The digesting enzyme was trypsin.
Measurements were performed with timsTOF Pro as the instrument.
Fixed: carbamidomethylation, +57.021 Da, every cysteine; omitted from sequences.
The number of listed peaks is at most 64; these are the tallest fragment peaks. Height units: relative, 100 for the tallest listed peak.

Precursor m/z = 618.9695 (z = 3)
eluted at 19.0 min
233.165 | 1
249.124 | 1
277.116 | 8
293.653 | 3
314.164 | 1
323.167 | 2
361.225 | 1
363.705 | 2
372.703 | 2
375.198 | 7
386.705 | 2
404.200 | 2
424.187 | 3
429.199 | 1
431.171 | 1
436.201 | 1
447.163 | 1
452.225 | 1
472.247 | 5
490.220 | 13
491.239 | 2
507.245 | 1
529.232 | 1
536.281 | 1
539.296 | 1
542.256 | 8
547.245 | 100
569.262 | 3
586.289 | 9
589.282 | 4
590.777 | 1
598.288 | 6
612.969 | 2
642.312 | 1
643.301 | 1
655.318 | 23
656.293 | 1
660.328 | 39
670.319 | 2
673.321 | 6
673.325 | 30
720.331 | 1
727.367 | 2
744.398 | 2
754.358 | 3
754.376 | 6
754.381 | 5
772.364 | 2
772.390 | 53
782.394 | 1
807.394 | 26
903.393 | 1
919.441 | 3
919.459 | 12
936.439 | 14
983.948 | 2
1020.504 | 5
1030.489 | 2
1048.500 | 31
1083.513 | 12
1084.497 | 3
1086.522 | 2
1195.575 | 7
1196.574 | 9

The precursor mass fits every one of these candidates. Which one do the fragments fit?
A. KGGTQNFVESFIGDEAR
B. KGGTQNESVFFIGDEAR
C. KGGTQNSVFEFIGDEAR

Choose C, KGGTQNSVFEFIGDEAR. Matched b and y ion counts: 12 for A, 12 for B and 19 for C.

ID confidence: near certain
Ion assignments:
375.198 → y3 +EAR
490.220 → y4 +D
547.245 → y5 +G
660.328 → y6 +I
807.394 → y7 +F
404.200 → y7^2+
936.439 → y8 +E
1083.513 → y9 +F
542.256 → y9^2+
472.247 → b5
586.289 → b6 +N
293.653 → b6^2+
673.325 → b7 +S
772.390 → b8 +V
386.705 → b8^2+
919.459 → b9 +F
1048.500 → b10 +E
1195.575 → b11 +F
598.288 → b11^2+
529.232 → y5-H2O
642.312 → y6-H2O
643.301 → y6-NH3
569.262 → b6-NH3
655.318 → b7-H2O
656.293 → b7-NH3
754.381 → b8-H2O
1030.489 → b10-H2O
589.282 → b11-H2O^2+
744.398 → a8
1020.504 → a10
612.969 → precursor-H2O^3+
249.124 → internal FE-CO
277.116 → internal FE
424.187 → internal FEF
1196.574 → b11 iso1